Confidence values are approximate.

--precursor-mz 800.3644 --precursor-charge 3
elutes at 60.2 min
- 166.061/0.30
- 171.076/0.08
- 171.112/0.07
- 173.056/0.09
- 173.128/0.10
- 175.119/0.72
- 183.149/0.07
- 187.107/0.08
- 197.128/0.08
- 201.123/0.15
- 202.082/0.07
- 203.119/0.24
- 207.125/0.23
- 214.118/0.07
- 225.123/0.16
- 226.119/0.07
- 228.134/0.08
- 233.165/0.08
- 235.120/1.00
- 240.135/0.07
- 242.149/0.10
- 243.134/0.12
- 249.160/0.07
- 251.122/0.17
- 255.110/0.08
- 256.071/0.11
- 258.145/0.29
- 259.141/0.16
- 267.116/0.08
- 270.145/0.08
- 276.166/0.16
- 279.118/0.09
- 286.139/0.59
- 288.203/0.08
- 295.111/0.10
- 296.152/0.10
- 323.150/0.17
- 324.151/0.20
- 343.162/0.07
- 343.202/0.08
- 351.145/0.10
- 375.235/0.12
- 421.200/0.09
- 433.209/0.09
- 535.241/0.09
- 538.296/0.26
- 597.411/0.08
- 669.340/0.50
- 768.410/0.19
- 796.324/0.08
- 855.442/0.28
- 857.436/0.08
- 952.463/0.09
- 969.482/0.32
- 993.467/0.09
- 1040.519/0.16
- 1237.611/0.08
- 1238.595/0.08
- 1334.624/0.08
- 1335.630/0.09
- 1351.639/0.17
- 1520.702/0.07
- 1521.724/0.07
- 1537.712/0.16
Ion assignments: y1 +R = 175.119, y2 +T = 276.166, y3 +V = 375.235, y4 +Y = 538.296, y5 +M = 669.340, y6 +V = 768.410, y7 +S = 855.442, y8 +N = 969.482, y9 +A = 1040.519, b2 +DG = 173.056, b3 +I = 286.139, b4 +F = 433.209, y2-NH3 = 259.141, y8-NH3 = 952.463, y12-CH4SO = 1351.639, a3 = 258.145, int. PHW = 421.200, int. PHWN = 535.241, int. PHWNM[+15.9949]N = 796.324
Putative peptide: DGIFMPHWNM[+15.9949]NANSVMYVTR
Reliability: 65%
Alternatives: DGIFM[+15.9949]PHWNMNANSVMYVTR, probability 35%
Neutral mass: 2398.071 Da

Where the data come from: Proteolysis was carried out with trypsin. Method used for fragmentation: HCD.